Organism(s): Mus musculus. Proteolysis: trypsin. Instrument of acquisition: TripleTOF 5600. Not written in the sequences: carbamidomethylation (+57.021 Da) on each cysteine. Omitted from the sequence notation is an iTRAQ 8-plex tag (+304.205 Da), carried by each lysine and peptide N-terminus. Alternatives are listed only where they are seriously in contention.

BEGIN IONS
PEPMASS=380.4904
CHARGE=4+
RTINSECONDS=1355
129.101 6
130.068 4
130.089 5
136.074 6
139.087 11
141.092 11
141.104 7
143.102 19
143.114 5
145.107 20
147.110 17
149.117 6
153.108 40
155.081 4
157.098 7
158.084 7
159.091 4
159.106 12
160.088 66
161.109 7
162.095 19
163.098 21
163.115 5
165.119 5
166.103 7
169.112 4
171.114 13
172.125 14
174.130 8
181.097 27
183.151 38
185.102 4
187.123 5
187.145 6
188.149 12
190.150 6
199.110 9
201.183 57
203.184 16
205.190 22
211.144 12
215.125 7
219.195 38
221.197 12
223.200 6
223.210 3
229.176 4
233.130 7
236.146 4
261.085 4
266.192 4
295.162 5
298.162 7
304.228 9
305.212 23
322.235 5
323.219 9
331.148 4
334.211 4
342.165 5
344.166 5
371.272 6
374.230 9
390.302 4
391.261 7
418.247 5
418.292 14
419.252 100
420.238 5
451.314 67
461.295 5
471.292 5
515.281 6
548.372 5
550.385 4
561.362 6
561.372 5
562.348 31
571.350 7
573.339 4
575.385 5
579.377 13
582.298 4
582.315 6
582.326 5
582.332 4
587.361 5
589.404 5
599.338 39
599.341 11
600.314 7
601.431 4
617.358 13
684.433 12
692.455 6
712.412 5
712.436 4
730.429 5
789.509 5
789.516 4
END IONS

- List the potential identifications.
  NPTIPIQK
Confidence: 99%

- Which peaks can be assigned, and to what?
  305.212 [whole tag], 391.261 [a1], 419.252 [b1], 451.314 [y1], 561.362 [y2-18], 562.348 [y2-17], 579.377 [y2], 599.341 [b3-18], 600.314 [b3-17], 617.358 [b3], 692.455 [y3], 712.436 [b4-18], 730.429 [b4], 789.516 [y4]

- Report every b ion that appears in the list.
  b1, b3 and b4.

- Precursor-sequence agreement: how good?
  The theoretical m/z is 380.4920, which gives an error of -4.3 ppm.